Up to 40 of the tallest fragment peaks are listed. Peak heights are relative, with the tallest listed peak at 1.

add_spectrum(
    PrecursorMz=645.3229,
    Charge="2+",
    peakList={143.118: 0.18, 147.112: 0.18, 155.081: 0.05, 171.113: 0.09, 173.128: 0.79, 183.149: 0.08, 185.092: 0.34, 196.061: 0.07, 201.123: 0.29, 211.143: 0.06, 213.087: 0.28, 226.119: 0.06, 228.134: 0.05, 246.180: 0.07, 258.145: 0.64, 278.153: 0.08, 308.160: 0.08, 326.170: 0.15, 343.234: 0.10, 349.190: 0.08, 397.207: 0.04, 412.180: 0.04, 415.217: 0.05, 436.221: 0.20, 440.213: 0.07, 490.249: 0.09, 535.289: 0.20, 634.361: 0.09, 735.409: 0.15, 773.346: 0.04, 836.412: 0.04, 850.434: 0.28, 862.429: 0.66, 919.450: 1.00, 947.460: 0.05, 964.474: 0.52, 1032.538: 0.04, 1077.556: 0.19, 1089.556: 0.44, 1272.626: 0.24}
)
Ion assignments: 147.112 -> y1, 278.153 -> y2, 349.190 -> y3, 436.221 -> y4, 535.289 -> y5, 634.361 -> y6, 735.409 -> y7, 850.434 -> y8, 964.474 -> y9, 1077.556 -> y10, 213.087 -> b2, 326.170 -> b3, 440.213 -> b4, 308.160 -> b3-H2O, 836.412 -> b8-H2O, 185.092 -> a2, 258.145 -> VSA internal, 415.217 -> DTVV internal
Suggested sequence: DPLNDTVVSAMK
Confidence in the match: 99%
Modifications: none
Chemical formula: C54H92N14O20S
Monoisotopic mass: 1288.6333 Da
Intensity explained: 44%
Source protein: Myosin-4 (unc-54, P02566)
Residues: 599-610
Organism: Caenorhabditis elegans
Neutral mass: 1288.631 Da
Order not shown by the fragments: D1-P2

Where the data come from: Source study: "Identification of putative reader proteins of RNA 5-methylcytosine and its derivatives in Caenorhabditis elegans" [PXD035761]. The sample material stems from Caenorhabditis elegans. Experimental condition: material: whole worm lysate, RNA bait pulldown; time: gravid adult; medium: NGM plates with E. coli HB101. The digest was prepared with trypsin. The experiment used Q Exactive as its mass spectrometer. Charge deconvolution was applied to those fragments whose charge was readable.